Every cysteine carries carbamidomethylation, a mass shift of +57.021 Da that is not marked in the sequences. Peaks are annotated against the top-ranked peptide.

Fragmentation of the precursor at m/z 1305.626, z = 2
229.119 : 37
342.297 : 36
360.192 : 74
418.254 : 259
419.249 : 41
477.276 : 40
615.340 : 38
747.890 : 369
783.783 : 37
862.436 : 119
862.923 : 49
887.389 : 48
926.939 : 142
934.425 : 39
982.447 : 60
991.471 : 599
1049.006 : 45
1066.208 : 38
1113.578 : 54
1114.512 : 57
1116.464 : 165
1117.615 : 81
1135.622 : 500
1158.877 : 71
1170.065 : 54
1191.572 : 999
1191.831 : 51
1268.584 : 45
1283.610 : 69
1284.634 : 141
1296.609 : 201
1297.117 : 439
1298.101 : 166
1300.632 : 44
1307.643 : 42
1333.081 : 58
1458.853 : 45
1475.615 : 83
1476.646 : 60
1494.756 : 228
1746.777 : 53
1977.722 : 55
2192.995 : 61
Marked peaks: {"418.254": "y(3)", "1135.622": "y(10)", "1494.756": "y(13)", "747.890": "y(13)^2", "862.436": "y(15)^2", "926.939": "y(16)^2", "991.471": "y(17)^2", "1191.572": "y(21)^2", "229.119": "b(2)", "887.389": "b(8)", "1116.464": "b(10)", "1475.615": "b(13)", "2192.995": "b(20)", "1117.615": "y(10)-H2O", "982.447": "y(17)-H2O^2", "1296.609": "parent-H2O^2", "1297.117": "parent-NH3^2"}
Proposed sequence: LDAITDEENDMLDLAFGLTDRSR (very likely, 90%)
Modifications: none
Explained intensity: 74%
Cleavages seen: 7 of 22
Measured neutral mass: 2609.237 Da
Order not shown by the fragments: L1-D2, A3-D6, N9-D10, M11-D13, L14-D20, R21-R23

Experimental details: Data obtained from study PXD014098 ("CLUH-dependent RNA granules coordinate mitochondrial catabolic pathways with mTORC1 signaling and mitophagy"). The sample was sourced from Mus musculus. The sample: material: primary hepatocytes; genotype: liver-specific Cluh knockout. enzyme=trypsin. Peptides were fragmented with HCD and the spectra were recorded on Q Exactive.